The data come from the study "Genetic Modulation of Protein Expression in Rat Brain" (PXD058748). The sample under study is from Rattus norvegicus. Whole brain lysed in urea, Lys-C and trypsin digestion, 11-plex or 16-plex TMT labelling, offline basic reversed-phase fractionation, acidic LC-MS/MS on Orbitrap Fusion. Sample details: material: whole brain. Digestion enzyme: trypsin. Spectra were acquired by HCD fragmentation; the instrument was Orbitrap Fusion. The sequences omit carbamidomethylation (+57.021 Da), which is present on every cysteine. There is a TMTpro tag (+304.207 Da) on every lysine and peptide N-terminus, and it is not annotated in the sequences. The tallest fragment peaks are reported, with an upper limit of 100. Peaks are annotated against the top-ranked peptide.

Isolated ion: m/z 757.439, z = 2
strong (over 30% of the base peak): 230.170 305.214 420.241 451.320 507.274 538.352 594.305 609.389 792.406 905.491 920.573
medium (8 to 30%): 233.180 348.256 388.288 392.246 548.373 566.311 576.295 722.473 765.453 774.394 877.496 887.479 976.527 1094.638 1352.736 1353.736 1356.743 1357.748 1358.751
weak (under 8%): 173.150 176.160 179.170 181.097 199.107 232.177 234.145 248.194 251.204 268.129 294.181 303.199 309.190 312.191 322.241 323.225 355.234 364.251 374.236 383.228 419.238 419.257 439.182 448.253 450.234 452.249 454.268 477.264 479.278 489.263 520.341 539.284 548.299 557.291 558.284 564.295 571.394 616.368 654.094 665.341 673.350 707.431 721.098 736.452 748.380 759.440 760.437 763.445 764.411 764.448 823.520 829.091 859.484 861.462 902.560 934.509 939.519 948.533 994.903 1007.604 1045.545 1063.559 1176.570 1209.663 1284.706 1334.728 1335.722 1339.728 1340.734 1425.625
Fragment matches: internal PT-H2O at 181.097, internal PT at 199.107, internal PTL-H2O at 294.181, whole tag at 305.214, internal PTL at 312.191, internal PTLA at 383.228, a1 at 392.246, b1 at 420.241, y1 at 451.320, a2 at 479.278, b2-H2O at 489.263, b2 at 507.274, y2-H2O at 520.341, y2 at 538.352, a3 at 566.311, b3-H2O at 576.295, b3 at 594.305, y3 at 609.389, b4-H2O at 673.350, y4 at 722.473, a5 at 764.411, b5-H2O at 774.394, b5 at 792.406, y5 at 823.520, a6 at 877.496, b6-H2O at 887.479, y6-H2O at 902.560, b6 at 905.491, y6 at 920.573, a7 at 948.533, b7 at 976.527, y7 at 1007.604, b8-H2O at 1045.545, b8 at 1063.559, y8 at 1094.638
Interpretation: DSSPTLASK [confident, 99%]
Mods: only the fixed ones | Formula: C53[13C]14H114N12[15N]4O22 | Share of listed intensity explained: 65% | Cleavages seen: 8 of 8 | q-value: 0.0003 | Order not shown by the fragments: none